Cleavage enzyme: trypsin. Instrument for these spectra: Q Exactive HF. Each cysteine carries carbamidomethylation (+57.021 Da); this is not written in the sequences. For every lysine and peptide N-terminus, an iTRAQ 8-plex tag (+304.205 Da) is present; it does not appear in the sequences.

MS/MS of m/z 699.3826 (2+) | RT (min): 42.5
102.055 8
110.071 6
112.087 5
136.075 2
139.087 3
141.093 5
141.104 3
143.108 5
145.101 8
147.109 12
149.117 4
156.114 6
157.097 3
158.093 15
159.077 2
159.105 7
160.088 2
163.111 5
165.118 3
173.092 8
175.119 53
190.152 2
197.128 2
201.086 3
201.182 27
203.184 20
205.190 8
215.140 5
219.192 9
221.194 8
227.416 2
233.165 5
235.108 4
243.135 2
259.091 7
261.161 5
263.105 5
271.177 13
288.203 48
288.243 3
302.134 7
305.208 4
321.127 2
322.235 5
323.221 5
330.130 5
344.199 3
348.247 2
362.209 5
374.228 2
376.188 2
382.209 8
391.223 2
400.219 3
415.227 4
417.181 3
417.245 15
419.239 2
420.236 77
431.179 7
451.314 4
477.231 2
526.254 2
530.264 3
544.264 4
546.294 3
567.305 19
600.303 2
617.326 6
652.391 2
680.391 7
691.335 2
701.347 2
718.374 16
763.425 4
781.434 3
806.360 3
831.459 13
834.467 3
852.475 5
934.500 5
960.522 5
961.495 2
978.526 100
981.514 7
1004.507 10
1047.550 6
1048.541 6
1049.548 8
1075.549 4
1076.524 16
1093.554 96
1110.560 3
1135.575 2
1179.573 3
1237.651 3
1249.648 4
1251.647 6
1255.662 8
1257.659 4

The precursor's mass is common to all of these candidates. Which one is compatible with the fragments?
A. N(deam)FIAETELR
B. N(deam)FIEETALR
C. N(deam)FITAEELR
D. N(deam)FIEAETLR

N(deam)FITAEELR, option C. Match counts for b and y ions: 11 for A, 9 for B, 15 for C and 9 for D.

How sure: firm, 99%
Explained peaks:
| m/z | ion |
|---|---|
| 102.055 | imm(E) |
| 112.087 | imm(R-NH3) |
| 158.093 | y1-NH3 |
| 173.092 | internal-TA |
| 175.119 | y1 |
| 197.128 | internal-IT-H2O |
| 201.086 | internal-AE |
| 215.140 | internal-IT |
| 233.165 | internal-FI-CO |
| 243.135 | internal-EL |
| 259.091 | internal-EE |
| 261.161 | internal-FI |
| 271.177 | y2-NH3 |
| 288.203 | y2 |
| 302.134 | internal-TAE |
| 330.130 | internal-AEE |
| 344.199 | internal-FIT-H2O |
| 362.209 | internal-FIT |
| 400.219 | y3-NH3 |
| 417.245 | y3 |
| 420.236 | b1 |
| 431.179 | internal-TAEE |
| 546.294 | y4 |
| 567.305 | b2 |
| 600.303 | y5-NH3 |
| 617.326 | y5 |
| 652.391 | a3 |
| 680.391 | b3 |
| 701.347 | y6-NH3 |
| 718.374 | y6 |
| 763.425 | b4-H2O |
| 781.434 | b4 |
| 831.459 | y7 |
| 834.467 | b5-H2O |
| 852.475 | b5 |
| 960.522 | y8-H2O |
| 961.495 | y8-NH3 |
| 978.526 | y8 |
| 981.514 | b6 |
| 1110.560 | b7 |